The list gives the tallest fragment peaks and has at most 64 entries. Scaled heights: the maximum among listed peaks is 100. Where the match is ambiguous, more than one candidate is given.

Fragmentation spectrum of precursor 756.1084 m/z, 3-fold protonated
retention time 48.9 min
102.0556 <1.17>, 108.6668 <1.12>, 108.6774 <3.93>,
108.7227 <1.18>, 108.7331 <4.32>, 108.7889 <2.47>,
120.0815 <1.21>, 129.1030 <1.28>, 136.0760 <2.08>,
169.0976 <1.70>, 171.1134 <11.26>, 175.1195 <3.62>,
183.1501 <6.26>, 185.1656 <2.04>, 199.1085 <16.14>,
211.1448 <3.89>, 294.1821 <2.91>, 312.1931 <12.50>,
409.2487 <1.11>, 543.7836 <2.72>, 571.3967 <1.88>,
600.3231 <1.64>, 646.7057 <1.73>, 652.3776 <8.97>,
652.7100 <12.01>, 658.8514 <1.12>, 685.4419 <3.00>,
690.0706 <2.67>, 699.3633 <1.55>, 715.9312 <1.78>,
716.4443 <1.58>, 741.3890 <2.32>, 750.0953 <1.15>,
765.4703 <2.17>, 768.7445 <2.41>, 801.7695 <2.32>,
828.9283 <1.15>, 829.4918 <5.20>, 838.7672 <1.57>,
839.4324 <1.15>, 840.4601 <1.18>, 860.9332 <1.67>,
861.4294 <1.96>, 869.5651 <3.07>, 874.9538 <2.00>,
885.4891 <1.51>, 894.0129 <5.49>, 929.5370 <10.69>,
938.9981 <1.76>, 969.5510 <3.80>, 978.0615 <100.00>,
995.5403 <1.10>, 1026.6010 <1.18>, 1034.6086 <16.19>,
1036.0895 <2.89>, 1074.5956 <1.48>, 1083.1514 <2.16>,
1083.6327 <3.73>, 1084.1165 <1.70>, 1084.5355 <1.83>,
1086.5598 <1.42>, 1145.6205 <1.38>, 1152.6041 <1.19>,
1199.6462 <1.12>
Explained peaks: 175.1195 [y1]; 571.3967 [y5]; 685.4419 [y6]; 869.5651 [y8]; 715.9312 [y12(2+)]; 765.4703 [y13(2+)]; 829.4918 [y14(2+)]; 894.0129 [y15(2+)]; 929.5370 [y16(2+)]; 978.0615 [y17(2+)]; 652.3776 [y17(3+)]; 1034.6086 [y18(2+)]; 690.0706 [y18(3+)]; 1083.1514 [y19(2+)]; 199.1085 [b2]; 312.1931 [b3]; 409.2487 [b4]; 699.3633 [b12(2+)]; 885.4891 [y15-NH3(2+)]; 969.5510 [y17-NH3(2+)]; 1074.5956 [y19-NH3(2+)]; 294.1821 [b3-H2O]; 171.1134 [a2]; 750.0953 [precursor-H2O(3+)]; 169.0976 [int PA]; 183.1501 [int PL-CO]; 211.1448 [int PL]; 102.0556 [imm(E)]; 136.0760 [imm(Y)]; 652.7100 [y17(3+) iso1]
Peptide candidates:
* TPLPAEQVYRELLANGILIR (0.99)
Modifications: none | Chemical formula: C103H172N28O29 | Mass error: +8.3 ppm | Explained intensity: 80% | Bonds covered: 12 of 19 | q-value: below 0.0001 | Order not fixed by the main ion series: Y9-L12, L13-A14, G16-I19

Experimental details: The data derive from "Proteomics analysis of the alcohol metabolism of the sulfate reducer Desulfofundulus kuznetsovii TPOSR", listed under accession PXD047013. This sample is of Desulfofundulus sp. TPOSR origin. Sample conditions: strain: TPOSR (DSM 110707); genome: GCF_011393055.1; material: cells; treatment: lactate (20 mM) as electron donor; time: mid-exponential phase. Proteins were subjected to digestion with trypsin. The spectra come from Orbitrap Exploris 480, and fragmentation was by HCD.